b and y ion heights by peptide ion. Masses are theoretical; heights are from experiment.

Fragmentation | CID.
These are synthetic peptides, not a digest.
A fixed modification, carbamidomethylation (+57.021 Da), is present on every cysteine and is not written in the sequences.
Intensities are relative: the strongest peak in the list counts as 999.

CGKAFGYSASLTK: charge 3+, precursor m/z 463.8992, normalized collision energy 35
[
(147.113 | 38) (y1);
(181.126 | 10) (y3^2);
(209.099 | 7) (b4^2);
(218.059 | 13) (b2);
(248.160 | 50) (y2);
(260.160 | 50) (y5^2);
(282.634 | 45) (b5^2);
(303.676 | 171) (y6^2);
(311.144 | 61) (b6^2);
(346.154 | 24) (b3);
(361.245 | 78) (y3);
(385.208 | 133) (y7^2);
(392.676 | 344) (b7^2);
(413.719 | 120) (y8^2);
(417.191 | 53) (b4);
(436.192 | 357) (b8^2);
(448.277 | 633) (y4);
(471.711 | 27) (b9^2);
(487.253 | 39) (y9^2);
(515.227 | 56) (b10^2);
(519.314 | 488) (y5);
(564.260 | 158) (b5);
(571.769 | 61) (b11^2);
(606.346 | 999) (y6);
(615.330 | 81) (y12^2);
(621.281 | 258) (b6);
(622.292 | 117) (b12^2);
(769.409 | 58) (y7);
(784.345 | 186) (b7);
(826.430 | 52) (y8);
(871.377 | 25) (b8);
(942.414 | 2) (b9);
(1029.446 | 1) (b10);
(1044.536 | 3) (y10);
(1142.530 | 1) (b11)
]

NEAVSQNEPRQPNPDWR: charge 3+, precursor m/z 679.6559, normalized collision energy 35
[
(244.093 | 135) (b2);
(287.143 | 10) (y4^2);
(315.130 | 201) (b3);
(344.164 | 2) (y5^2);
(361.198 | 102) (y2);
(392.690 | 9) (y6^2);
(414.198 | 117) (b4);
(456.720 | 2) (y7^2);
(476.225 | 1) (y3);
(501.230 | 12) (b5);
(534.770 | 7) (y8^2);
(563.268 | 5) (b10^2);
(573.278 | 27) (y4);
(583.297 | 208) (y9^2);
(627.297 | 20) (b11^2);
(629.289 | 16) (b6);
(647.818 | 60) (y10^2);
(687.321 | 2) (y5);
(704.839 | 92) (y11^2);
(732.845 | 25) (b13^2);
(743.332 | 10) (b7);
(768.869 | 87) (y12^2);
(784.374 | 35) (y6);
(812.385 | 999) (y13^2);
(838.885 | 56) (b15^2);
(861.919 | 559) (y14^2);
(872.374 | 57) (b8);
(897.438 | 900) (y15^2);
(912.432 | 5) (y7);
(931.924 | 6) (b16^2);
(961.959 | 8) (y16^2);
(969.427 | 3) (b9);
(1068.533 | 1) (y8);
(1125.528 | 2) (b10);
(1165.586 | 2) (y9);
(1253.587 | 4) (b11)
]

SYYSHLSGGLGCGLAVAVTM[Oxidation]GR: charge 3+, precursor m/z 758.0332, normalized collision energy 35
[
(232.140 | 70) (y2);
(240.615 | 11) (y4^2);
(251.103 | 14) (b2);
(290.150 | 4) (y5^2);
(319.632 | 17) (b5^2);
(325.668 | 28) (y6^2);
(375.202 | 41) (y7^2);
(376.174 | 18) (b6^2);
(379.176 | 243) (y3);
(410.721 | 36) (y8^2);
(414.166 | 25) (b3);
(448.201 | 21) (b8^2);
(467.263 | 8) (y9^2);
(480.223 | 444) (y4);
(495.774 | 15) (y10^2);
(533.254 | 5) (b10^2);
(575.789 | 11) (y11^2);
(579.292 | 633) (y5);
(604.300 | 92) (y12^2);
(638.257 | 33) (b5);
(641.780 | 62) (b12^2);
(650.329 | 999) (y6);
(660.842 | 64) (y13^2);
(670.290 | 130) (b13^2);
(689.352 | 72) (y14^2);
(717.863 | 185) (y15^2);
(726.832 | 433) (b14^2);
(749.397 | 560) (y7);
(751.341 | 82) (b6);
(762.351 | 91) (b15^2);
(811.885 | 854) (b16^2);
(817.921 | 35) (y17^2);
(820.435 | 346) (y8);
(838.373 | 274) (b7);
(847.404 | 401) (b17^2);
(886.451 | 52) (y18^2);
(895.394 | 43) (b8);
(896.938 | 709) (b18^2);
(929.967 | 85) (y19^2);
(933.519 | 72) (y9);
(947.462 | 476) (b19^2);
(952.416 | 28) (b9);
(990.540 | 34) (y10);
(1020.979 | 347) (b20^2);
(1049.490 | 57) (b21^2);
(1065.500 | 94) (b10);
(1122.521 | 27) (b11);
(1150.571 | 7) (y11);
(1207.592 | 7) (y12);
(1282.552 | 12) (b12);
(1320.676 | 15) (y13);
(1339.574 | 42) (b13);
(1452.658 | 24) (b14);
(1523.695 | 47) (b15);
(1792.869 | 7) (b18)
]

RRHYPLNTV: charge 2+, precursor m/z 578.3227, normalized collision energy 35
[
(219.134 | 90) (y2);
(307.169 | 9) (b4^2);
(313.210 | 359) (b2);
(333.177 | 91) (y3);
(355.696 | 107) (b5^2);
(412.238 | 168) (b6^2);
(446.261 | 121) (y4);
(450.268 | 99) (b3);
(469.259 | 736) (b7^2);
(519.783 | 999) (b8^2);
(543.314 | 975) (y5);
(613.332 | 195) (b4);
(706.377 | 459) (y6);
(710.385 | 51) (b5);
(823.469 | 11) (b6);
(843.436 | 592) (y7);
(937.511 | 30) (b7);
(999.537 | 43) (y8)
]

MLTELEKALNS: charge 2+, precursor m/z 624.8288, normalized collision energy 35
[
(220.093 | 181) (y2);
(245.132 | 91) (b2);
(331.179 | 1) (y6^2);
(333.177 | 37) (y3);
(346.180 | 68) (b3);
(404.214 | 51) (y4);
(423.225 | 3) (b7^2);
(452.243 | 3) (y8^2);
(458.744 | 31) (b8^2);
(475.222 | 84) (b4);
(502.767 | 147) (y9^2);
(515.286 | 182) (b9^2);
(532.309 | 218) (y5);
(559.309 | 35) (y10^2);
(572.308 | 580) (b10^2);
(588.306 | 195) (b5);
(661.352 | 353) (y6);
(717.349 | 215) (b6);
(774.436 | 221) (y7);
(845.444 | 128) (b7);
(903.478 | 130) (y8);
(916.481 | 200) (b8);
(1004.526 | 413) (y9);
(1029.565 | 999) (b9);
(1117.610 | 18) (y10);
(1143.608 | 16) (b10)
]

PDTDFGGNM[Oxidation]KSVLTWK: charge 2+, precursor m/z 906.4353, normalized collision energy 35
[
(314.135 | 37) (b3);
(333.192 | 133) (y2);
(429.162 | 195) (b4);
(434.240 | 163) (y3);
(540.227 | 10) (b10^2);
(547.324 | 147) (y4);
(576.230 | 110) (b5);
(583.743 | 18) (b11^2);
(590.313 | 11) (y10^2);
(618.824 | 22) (y11^2);
(633.251 | 20) (b6);
(633.277 | 20) (b12^2);
(646.392 | 78) (y5);
(689.819 | 40) (b13^2);
(690.273 | 35) (b7);
(692.358 | 515) (y12^2);
(733.424 | 154) (y6);
(740.343 | 51) (b14^2);
(749.872 | 42) (y13^2);
(800.395 | 999) (y14^2);
(804.316 | 58) (b8);
(833.383 | 116) (b15^2);
(857.909 | 94) (y15^2);
(861.519 | 133) (y7);
(951.351 | 43) (b9);
(1008.555 | 47) (y8);
(1079.446 | 74) (b10);
(1122.598 | 41) (y9);
(1166.478 | 29) (b11);
(1179.619 | 86) (y10);
(1236.641 | 220) (y11);
(1265.547 | 128) (b12);
(1378.631 | 201) (b13);
(1383.709 | 180) (y12);
(1479.678 | 124) (b14);
(1498.736 | 12) (y13);
(1599.784 | 5) (y14);
(1665.758 | 24) (b15)
]

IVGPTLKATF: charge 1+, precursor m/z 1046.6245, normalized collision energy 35
[
(338.171 | 91) (y3);
(367.234 | 18) (b4);
(466.266 | 470) (y4);
(468.282 | 214) (b5);
(579.350 | 232) (y5);
(581.366 | 669) (b6);
(680.398 | 33) (y6);
(709.461 | 415) (b7);
(777.451 | 173) (y7);
(780.498 | 999) (b8);
(834.472 | 558) (y8);
(881.545 | 725) (b9)
]

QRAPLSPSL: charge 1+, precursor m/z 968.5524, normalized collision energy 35
[
(285.167 | 105) (b2);
(316.187 | 128) (y3);
(356.204 | 76) (b3);
(403.219 | 126) (y4);
(566.341 | 82) (b5);
(613.356 | 269) (y6);
(653.373 | 165) (b6);
(684.393 | 328) (y7);
(750.426 | 88) (b7);
(837.458 | 999) (b8);
(840.494 | 33) (y8)
]